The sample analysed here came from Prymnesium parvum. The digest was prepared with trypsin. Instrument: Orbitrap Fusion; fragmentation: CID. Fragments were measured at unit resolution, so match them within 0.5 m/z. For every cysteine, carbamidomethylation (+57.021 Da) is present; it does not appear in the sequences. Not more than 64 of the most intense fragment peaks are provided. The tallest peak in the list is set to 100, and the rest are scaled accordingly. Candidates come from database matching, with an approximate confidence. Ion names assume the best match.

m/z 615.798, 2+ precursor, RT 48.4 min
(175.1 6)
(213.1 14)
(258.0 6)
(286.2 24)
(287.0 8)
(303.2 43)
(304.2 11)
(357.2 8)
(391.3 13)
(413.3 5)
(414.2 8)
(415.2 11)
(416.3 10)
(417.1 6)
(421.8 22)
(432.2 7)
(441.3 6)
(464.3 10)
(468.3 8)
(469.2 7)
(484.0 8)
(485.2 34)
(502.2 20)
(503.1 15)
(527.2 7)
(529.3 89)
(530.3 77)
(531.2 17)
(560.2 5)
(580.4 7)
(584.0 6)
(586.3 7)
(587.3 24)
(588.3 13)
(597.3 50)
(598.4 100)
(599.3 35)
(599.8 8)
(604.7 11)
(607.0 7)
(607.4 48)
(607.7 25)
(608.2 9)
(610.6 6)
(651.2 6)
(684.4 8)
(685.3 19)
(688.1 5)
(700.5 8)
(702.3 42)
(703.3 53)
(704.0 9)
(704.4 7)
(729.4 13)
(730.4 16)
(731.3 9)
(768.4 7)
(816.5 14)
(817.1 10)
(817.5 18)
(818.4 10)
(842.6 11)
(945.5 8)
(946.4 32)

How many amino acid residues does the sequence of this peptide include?
The peptide is 11 residues long.

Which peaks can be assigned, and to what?
mz,ion
175.1,y(1)
286.2,b(3)
303.2,y(2)
414.2,y(3)-H2O
415.2,b(4)
432.2,y(3)
502.2,b(5)
529.3,y(4)
587.3,a(6)
597.3,b(6)-H2O
607.0,p-H2O 2+
684.4,b(7)-H2O
702.3,b(7)
729.4,y(6)
816.5,y(7)
945.5,y(8)

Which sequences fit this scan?
DAVESLSPEQR [almost certain, 99%]